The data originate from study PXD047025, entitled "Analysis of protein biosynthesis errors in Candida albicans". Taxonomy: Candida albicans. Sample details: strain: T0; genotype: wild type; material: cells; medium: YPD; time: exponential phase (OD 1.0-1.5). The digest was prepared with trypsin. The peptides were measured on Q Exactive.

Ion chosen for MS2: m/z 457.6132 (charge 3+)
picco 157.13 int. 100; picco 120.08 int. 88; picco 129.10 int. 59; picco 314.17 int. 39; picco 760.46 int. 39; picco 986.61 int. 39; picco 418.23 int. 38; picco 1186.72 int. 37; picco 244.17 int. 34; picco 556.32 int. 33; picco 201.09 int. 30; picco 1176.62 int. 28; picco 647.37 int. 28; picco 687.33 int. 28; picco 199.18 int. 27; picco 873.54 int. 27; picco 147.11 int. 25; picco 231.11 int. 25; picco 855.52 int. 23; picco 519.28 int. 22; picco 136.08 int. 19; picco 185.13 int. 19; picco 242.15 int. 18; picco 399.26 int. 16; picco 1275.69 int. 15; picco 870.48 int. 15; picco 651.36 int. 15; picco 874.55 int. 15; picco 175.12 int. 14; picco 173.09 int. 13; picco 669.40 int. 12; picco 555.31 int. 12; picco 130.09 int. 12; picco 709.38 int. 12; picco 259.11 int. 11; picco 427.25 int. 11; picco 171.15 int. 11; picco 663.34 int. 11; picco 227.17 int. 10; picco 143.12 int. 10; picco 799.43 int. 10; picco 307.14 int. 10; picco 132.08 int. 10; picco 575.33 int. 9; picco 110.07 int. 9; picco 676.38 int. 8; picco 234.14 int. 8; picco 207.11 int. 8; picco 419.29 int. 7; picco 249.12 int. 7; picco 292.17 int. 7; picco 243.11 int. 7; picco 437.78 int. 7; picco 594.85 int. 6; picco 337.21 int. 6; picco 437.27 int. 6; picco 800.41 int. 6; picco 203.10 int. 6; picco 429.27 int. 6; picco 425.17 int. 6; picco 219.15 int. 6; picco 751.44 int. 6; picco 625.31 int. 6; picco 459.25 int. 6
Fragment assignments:
129.10,y1-H2O
130.09,y1-NH3
147.11,y1
157.13,a2
185.13,b2
234.14,y2
314.17,internal-IAE
418.23,y4
427.25,internal-IAEI
437.27,y8++
437.78,y8++ isotope
519.28,y5
647.37,y6
760.46,y7
873.54,y8
986.61,y9
1186.72,y11
Likeliest peptide: AIAEILLKTPSSK, probability 99%
Modifications: none
Theoretical neutral mass: 1369.8181 Da
Precursor error: -0.2 ppm
Matched intensity: 43%
Cleavages seen: 9 of 12
Observed mass: 1369.818 Da